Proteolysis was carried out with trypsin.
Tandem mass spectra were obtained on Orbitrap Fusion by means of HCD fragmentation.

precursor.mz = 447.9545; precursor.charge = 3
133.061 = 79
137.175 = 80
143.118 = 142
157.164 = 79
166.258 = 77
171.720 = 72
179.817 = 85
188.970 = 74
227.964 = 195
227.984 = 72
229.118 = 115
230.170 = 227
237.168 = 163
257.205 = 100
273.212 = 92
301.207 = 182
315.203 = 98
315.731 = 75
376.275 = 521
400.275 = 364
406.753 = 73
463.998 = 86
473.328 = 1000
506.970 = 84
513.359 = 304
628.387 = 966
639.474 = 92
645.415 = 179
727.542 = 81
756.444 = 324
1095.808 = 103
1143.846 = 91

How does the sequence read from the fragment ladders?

The precursor has m/z 447.9545 and charge 3+, which gives a neutral mass of 1340.842 Da.

b series (read from the N-terminus; start 1.007, a proton):
b1 301.207: +300.200 = A with the terminal +229.16
b2 400.275: +99.068 = V
b3 513.359: +113.084 = L/I
b4 628.387: +115.028 = D
b5 756.444: +128.057 = Q
From the final b ion to the whole peptide (MH+ minus water): 567.39 = a gap that this step does not resolve

What the steps support is (+229.16)-AVLDQ[gap 567.39]; they leave the rest open. L is written for L/I.

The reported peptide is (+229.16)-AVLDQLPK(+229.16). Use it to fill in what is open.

LPK(+229.16) weighs 567.395, for the gap of 567.39.
Whole peptide: calculated 1340.843 Da, measured 1340.842.

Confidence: very high
What each peak is: 229.118 internal-LD; 230.170 whole tag; 237.168 y2++; 273.212 a1+; 301.207 b1+; 376.275 y1+; 400.275 b2+; 473.328 y2+; 513.359 b3+; 628.387 b4+; 756.444 b5+